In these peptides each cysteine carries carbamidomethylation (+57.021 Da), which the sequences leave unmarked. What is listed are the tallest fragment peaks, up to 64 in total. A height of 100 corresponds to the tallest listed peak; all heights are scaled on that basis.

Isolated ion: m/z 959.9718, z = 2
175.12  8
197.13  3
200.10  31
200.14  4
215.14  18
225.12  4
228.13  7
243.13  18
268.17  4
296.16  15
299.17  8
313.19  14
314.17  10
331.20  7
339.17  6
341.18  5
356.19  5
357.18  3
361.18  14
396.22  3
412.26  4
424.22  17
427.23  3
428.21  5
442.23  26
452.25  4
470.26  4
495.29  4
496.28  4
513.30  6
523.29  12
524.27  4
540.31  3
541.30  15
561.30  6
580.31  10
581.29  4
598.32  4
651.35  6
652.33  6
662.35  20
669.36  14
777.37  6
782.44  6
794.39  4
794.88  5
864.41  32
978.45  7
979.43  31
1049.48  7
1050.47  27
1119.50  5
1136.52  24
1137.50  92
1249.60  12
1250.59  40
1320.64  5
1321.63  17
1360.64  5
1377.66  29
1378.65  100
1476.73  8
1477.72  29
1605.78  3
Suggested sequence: EIAQVGAISAN(+0.98)SDTSIGER
Posterior probability: 98%
Modified residues: deamidation on N11; Molecular formula: C78H131N23O33; Monoisotopic mass: 1917.9280 Da; Intensity explained: 82%; Bond coverage: 15 of 18; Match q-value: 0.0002; Taxon: Cupriavidus necator; Precursor neutral mass: 1917.929 Da; Residues whose order the peaks leave open: E1-I2, S15-I16, G17-E18
Matched peaks:
y14: 1378.65
y11: 1137.50
y12: 1250.59
y8: 864.41
int. AQ: 200.10
y9: 979.43
y15: 1477.72
y10: 1050.47
b4: 442.23
y6: 662.35
b2: 243.13
a2: 215.14
y13: 1321.63
b4-H2O: 424.22
b5: 541.30
b3-H2O: 296.16
b7: 669.36
int. IAQ: 313.19
y3: 361.18
b5-H2O: 523.29
b6-H2O: 580.31
b3: 314.17
int. AQV: 299.17
y1: 175.12
int. QV: 228.13
b8: 782.44
b7-H2O: 651.35
b7-NH3: 652.33
a5: 513.30
y7: 777.37
y5: 561.30
y14-H2O: 1360.64
y11-H2O: 1119.50
int. AQVG: 356.19
y16-H2O(2+)+i: 794.88
int. QV-CO: 200.14
b6-NH3: 581.29
y16-H2O(2+): 794.39
b6: 598.32
b2-H2O: 225.12
b5-NH3: 524.27
int. IAQV: 412.26
y16: 1605.78

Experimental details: Species: Cupriavidus necator H16. Enzyme used for proteolysis: trypsin. Instrument used: Q Exactive HF. Fragmentation used: HCD.